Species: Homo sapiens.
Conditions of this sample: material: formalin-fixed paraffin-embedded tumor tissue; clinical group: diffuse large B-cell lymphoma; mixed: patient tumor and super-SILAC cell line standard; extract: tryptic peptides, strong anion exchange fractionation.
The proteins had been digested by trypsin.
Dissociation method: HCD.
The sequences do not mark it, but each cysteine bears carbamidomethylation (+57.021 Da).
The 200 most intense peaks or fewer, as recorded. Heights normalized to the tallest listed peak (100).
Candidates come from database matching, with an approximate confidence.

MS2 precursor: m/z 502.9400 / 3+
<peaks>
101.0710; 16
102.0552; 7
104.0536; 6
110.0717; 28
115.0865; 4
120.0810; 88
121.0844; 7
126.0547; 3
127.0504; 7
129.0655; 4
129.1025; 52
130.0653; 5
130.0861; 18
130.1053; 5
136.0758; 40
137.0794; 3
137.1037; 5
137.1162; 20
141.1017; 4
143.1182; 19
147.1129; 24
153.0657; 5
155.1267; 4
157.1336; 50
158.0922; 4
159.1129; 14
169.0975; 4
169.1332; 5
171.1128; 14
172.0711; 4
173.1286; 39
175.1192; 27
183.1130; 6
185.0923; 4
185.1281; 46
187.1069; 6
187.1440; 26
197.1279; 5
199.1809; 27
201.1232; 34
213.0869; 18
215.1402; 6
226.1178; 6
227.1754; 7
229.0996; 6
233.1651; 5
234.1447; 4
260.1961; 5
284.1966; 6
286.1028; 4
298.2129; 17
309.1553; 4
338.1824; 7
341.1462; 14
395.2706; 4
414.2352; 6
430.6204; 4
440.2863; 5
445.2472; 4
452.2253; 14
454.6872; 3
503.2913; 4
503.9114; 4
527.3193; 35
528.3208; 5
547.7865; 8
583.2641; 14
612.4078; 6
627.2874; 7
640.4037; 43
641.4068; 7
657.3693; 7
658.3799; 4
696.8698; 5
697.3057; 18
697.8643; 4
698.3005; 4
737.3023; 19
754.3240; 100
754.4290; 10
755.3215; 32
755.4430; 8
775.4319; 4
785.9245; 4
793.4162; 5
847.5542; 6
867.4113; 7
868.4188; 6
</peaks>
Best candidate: DKVALLIGNMNYR - 99%
Modified residues: none | Protein: Mucosa-associated lymphoid tissue lymphoma translocation protein 1 (MALT1, Q9UDY8) | Residues: 342-354 | Taxon: Homo sapiens | Neutral mass: 1505.798 Da
Peaks accounted for: y1 = 175.1192; y2 = 338.1824; y3 = 452.2253; y4 = 583.2641; y5 = 697.3057; y6 = 754.3240; y7 = 867.4113; b4 = 414.2352; b5 = 527.3193; b6 = 640.4037; y1-NH3 = 158.0922; y6-NH3 = 737.3023; b2-H2O = 226.1178; a6 = 612.4078; int(VAL) = 284.1966; int(ALL) = 298.2129; immonium M = 104.0536; immonium Y = 136.0758; immonium Y isotope = 137.0794; b5 isotope = 528.3208; b6 isotope = 641.4068; y6 isotope = 755.3215; y7 isotope = 868.4188